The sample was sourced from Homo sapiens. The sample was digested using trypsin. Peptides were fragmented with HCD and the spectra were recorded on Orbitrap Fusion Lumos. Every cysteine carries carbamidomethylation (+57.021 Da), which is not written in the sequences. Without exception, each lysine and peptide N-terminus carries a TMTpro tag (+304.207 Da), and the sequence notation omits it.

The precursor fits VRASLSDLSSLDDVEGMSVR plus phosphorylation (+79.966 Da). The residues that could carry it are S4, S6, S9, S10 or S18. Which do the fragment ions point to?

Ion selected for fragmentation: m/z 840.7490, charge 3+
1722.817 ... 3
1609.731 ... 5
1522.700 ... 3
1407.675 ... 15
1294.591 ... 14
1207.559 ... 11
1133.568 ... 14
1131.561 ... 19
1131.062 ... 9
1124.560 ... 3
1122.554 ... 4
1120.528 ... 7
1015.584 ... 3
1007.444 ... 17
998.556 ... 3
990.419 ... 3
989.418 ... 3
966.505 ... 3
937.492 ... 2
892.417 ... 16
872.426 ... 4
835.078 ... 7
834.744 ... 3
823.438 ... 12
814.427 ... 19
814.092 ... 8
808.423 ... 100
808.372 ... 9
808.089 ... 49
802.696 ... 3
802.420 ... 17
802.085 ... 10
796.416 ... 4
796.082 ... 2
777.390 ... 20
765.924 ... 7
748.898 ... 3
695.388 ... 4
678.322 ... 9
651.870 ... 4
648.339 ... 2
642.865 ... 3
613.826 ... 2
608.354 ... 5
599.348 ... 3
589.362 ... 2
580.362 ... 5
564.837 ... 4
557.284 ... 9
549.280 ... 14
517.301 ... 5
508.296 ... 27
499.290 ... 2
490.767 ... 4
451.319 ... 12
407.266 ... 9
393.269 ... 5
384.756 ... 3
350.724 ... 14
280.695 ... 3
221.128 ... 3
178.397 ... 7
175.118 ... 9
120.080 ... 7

Site: S4. Peptide: VRAS[Phospho]LSDLSSLDDVEGMSVR. y15+ at 1609.731 and y16+ at 1722.817 can be explained by S4 but not by S6. A modification at S4 accounts for b7++ at 557.284, y12+ at 1294.591 and y13+ at 1407.675, whereas one at S9 does not. Evidence: y11+ at 1207.559, y12+ at 1294.591 and y13+ at 1407.675. Fits S4. Does not fit S10.

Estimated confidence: almost certain
Fragment annotation: 175.118 y1+; 280.695 b2++; 350.724 b4-H3PO4++; 407.266 b5-H3PO4++; 490.767 b6-H2O++; 508.296 b7-H3PO4++; 549.280 y5+; 557.284 b7++; 564.837 b8-H3PO4++; 608.354 b9-H3PO4++; 613.826 b8++; 648.339 b9-H2O++; 651.870 b10-H3PO4++; 678.322 y6+; 765.924 b12-H3PO4++; 777.390 y7+; 808.089 parent-H3PO4+++; 808.423 parent-H3PO4+++ isotope; 823.438 b13-H3PO4++; 834.744 parent-H2O+++; 835.078 parent-NH3+++; 872.426 b13++; 892.417 y8+; 937.492 b15-H3PO4++; 990.419 y9-NH3+; 1007.444 y9+; 1015.584 b7-H3PO4+; 1120.528 y10+; 1207.559 y11+; 1294.591 y12+; 1407.675 y13+; 1522.700 y14+; 1609.731 y15+; 1722.817 y16+